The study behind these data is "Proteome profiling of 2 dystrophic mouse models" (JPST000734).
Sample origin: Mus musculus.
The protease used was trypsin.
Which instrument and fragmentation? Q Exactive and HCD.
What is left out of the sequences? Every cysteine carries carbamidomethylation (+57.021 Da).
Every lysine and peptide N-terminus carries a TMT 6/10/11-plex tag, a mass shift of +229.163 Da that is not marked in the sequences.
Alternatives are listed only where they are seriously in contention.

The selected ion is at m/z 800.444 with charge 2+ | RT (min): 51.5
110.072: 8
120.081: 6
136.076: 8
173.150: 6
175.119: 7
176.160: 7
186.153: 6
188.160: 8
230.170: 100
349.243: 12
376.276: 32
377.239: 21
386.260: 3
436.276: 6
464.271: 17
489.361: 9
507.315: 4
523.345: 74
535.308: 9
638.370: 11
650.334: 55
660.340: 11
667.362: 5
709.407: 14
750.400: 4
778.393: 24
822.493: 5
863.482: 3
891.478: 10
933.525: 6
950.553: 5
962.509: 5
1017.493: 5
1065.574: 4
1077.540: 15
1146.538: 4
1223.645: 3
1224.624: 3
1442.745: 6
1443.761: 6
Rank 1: FSADQIADFK
P(correct): 99%
Close rivals: none found
Bond coverage: 9 of 9 | Measured neutral mass: 1598.873 Da | Termini: one end was not made by the enzyme
Peak assignments:
ion	m/z
imm. F	120.081
cleaved tag	230.170
a1	349.243
y1	376.276
b1	377.239
a2	436.276
b2	464.271
a3	507.315
y2	523.345
b3	535.308
y3	638.370
b4	650.334
y4	709.407
a5	750.400
b5	778.393
y5	822.493
a6	863.482
b6	891.478
y6-17	933.525
y6	950.553
b7	962.509
y7	1065.574
b8	1077.540
y9	1223.645